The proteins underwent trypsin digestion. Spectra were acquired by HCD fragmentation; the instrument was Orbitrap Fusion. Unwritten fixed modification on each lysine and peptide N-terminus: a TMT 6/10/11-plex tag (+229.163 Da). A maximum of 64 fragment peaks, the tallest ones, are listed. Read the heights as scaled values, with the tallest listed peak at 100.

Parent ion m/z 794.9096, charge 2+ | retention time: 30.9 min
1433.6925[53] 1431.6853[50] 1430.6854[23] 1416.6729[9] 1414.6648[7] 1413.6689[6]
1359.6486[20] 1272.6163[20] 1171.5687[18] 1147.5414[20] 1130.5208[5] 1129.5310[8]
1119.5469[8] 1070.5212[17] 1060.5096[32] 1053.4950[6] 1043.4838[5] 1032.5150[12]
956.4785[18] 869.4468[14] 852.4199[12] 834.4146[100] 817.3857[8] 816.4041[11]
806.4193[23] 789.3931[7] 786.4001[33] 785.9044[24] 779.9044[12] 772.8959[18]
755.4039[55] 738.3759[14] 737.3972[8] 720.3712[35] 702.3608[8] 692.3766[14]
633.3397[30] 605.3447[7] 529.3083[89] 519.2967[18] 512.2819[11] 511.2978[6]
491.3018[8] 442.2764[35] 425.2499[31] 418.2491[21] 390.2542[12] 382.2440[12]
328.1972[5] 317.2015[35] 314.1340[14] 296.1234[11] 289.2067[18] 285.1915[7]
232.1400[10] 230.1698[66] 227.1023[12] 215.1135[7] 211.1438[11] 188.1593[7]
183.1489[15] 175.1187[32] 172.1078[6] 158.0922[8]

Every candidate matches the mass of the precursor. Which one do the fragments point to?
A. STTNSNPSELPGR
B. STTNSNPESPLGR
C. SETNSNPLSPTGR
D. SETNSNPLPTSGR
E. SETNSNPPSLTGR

B - STTNSNPESPLGR. b and y ions matched in the spectrum: 16 for A, 18 for B, 4 for C, 4 for D and 4 for E.

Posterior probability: 99%
Peaks accounted for:
175.12 y1
232.14 y2
442.28 y4
529.31 y5
755.40 y7
869.45 y8
956.48 y9
1070.52 y10
1171.57 y11
1272.62 y12
317.20 b1
418.25 b2
519.30 b3
633.34 b4
720.37 b5
834.41 b6
1060.51 b8
1147.54 b9
158.09 y1-NH3
215.11 y2-NH3
328.20 y3-NH3
425.25 y4-NH3
511.30 y5-H2O
512.28 y5-NH3
737.40 y7-H2O
738.38 y7-NH3
852.42 y8-NH3
1053.50 y10-NH3
702.36 b5-H2O
816.40 b6-H2O
817.39 b6-NH3
1043.48 b8-NH3
1129.53 b9-H2O
1130.52 b9-NH3
289.21 a1
390.25 a2
491.30 a3
605.34 a4
692.38 a5
806.42 a6
1032.52 a8
1119.55 a9
785.90 prec-H2O(2+)
786.40 prec-NH3(2+)
183.15 internal PL-CO
211.14 internal PL
227.10 internal PE
296.12 internal PES-H2O
314.13 internal PES
230.17 intact tag